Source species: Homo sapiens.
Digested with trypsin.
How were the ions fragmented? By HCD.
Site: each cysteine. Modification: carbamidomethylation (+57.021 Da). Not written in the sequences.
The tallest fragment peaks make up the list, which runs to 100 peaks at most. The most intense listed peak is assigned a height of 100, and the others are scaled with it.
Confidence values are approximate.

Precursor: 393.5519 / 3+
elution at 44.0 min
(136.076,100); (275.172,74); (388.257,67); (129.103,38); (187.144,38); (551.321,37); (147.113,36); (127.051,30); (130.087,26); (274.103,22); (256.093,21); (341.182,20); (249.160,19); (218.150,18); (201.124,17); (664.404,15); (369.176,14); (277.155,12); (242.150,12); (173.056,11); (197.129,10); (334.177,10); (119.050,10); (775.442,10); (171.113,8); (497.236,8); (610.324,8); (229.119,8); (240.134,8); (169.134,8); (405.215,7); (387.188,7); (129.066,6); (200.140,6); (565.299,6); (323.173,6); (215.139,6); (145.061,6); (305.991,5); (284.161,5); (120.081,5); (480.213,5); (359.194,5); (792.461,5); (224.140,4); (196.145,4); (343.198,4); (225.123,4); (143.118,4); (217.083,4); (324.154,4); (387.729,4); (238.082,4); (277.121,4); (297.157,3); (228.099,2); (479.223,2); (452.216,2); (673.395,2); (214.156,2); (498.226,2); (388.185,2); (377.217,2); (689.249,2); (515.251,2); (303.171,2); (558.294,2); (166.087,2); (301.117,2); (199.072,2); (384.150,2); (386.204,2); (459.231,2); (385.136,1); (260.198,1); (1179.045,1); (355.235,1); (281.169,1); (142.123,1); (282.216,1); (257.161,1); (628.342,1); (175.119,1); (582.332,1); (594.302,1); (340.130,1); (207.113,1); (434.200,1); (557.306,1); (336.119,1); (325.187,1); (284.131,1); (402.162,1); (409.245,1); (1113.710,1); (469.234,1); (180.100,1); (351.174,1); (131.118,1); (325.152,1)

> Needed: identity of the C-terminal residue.
The residue is lysine (K).

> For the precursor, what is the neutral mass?
1177.634 Da, i.e. (m/z − 1.00728) × 3.

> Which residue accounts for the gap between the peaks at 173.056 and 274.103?
The gap equals 101.047 and corresponds to threonine (T), which has a residue mass of 101.048.

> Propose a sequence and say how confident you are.
GDTIQLYLGAK - secure, 99%

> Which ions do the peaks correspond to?
y1: 147.113
y2: 218.150
y3: 275.172
y4: 388.257
y5: 551.321
y6: 664.404
y7: 792.461
b2: 173.056
b3: 274.103
b4: 387.188
b5: 515.251
y1-H2O: 129.103
y1-NH3: 130.087
y2-H2O: 200.140
y2-NH3: 201.124
y3-H2O: 257.161
y7-NH3: 775.442
b3-H2O: 256.093
b4-H2O: 369.176
b5-H2O: 497.236
b5-NH3: 498.226
b6-H2O: 610.324
a2: 145.061
a4: 359.194
internal GA: 129.066
internal LG-CO: 143.118
internal LG: 171.113
internal TI-CO: 187.144
internal TI-H2O: 197.129
internal DT-H2O: 199.072
internal IQ-CO: 214.156
internal TI: 215.139
internal DT: 217.083
internal IQ: 242.150
internal LY-CO: 249.160
internal LY: 277.155
internal TIQ-H2O: 325.187
internal YLG: 334.177
internal TIQ: 343.198
internal IQL: 355.235
internal QLY: 405.215
imm(Y): 136.076

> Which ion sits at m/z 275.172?
The peak at m/z 275.172 is the ion y3, which here means the last 3 residues (GAK), charge 1+.

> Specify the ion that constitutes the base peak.
m/z 136.076 = imm(Y); the immonium ion of tyrosine.

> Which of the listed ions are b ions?
b2, b3, b4 and b5.